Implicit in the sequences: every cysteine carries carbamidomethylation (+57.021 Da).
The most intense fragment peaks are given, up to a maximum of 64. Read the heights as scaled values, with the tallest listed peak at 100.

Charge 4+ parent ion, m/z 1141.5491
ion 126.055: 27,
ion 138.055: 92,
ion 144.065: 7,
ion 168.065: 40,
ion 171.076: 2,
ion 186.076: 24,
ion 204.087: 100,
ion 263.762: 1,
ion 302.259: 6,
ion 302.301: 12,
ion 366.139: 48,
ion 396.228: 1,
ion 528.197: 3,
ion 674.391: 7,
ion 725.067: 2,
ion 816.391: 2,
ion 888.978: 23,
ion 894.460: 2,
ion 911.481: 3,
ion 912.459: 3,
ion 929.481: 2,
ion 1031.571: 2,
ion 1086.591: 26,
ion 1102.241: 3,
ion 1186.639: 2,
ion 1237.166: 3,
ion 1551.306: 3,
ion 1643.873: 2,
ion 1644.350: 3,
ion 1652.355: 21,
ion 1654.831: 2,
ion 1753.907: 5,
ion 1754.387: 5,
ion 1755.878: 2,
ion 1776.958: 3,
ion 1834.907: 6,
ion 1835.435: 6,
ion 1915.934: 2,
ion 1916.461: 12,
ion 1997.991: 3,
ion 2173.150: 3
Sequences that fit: unassigned

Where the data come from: The origin of the sample is Homo sapiens. Conditions of this sample: material: sural nerve. Peptides were produced with trypsin as the protease. Fragmentation: HCD; instrument: Q Exactive HF.